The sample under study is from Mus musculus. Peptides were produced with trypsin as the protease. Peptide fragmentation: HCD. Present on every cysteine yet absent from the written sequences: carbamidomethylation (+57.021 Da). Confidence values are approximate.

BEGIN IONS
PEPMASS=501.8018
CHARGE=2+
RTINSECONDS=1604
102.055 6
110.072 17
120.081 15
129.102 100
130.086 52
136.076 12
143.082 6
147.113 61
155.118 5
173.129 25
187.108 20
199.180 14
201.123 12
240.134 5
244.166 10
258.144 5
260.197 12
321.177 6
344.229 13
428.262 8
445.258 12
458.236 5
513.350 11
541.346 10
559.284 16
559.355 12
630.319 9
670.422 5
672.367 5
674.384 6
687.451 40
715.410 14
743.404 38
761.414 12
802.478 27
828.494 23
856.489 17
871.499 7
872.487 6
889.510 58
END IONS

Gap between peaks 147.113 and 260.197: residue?
That is a gap of 113.084, so it matches leucine or isoleucine (L/I) (residue mass 113.084).

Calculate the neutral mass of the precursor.
1001.589 Da, obtained as 2 × (m/z − 1.00728).

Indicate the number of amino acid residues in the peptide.
9 residues long.

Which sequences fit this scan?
{"LSDSRIALK": "99%"}

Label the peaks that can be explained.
[(147.113, "y1"), (260.197, "y2"), (687.451, "y6"), (344.229, "y6++"), (802.478, "y7"), (889.510, "y8"), (445.258, "y8++"), (201.123, "b2"), (559.284, "b5"), (672.367, "b6"), (743.404, "b7"), (856.489, "b8"), (129.102, "y1-H2O"), (130.086, "y1-NH3"), (670.422, "y6-NH3"), (871.499, "y8-H2O"), (872.487, "y8-NH3"), (173.129, "a2"), (715.410, "a7"), (828.494, "a8"), (428.262, "int. SRIA")]

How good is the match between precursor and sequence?
Using the theoretical m/z of 501.8007, one obtains an error of +2.1 ppm.

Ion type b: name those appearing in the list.
b2, b5, b6, b7 and b8.

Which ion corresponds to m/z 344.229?
The peak at m/z 344.229 belongs to y6++, i.e. the last 6 residues (SRIALK), charge 2+.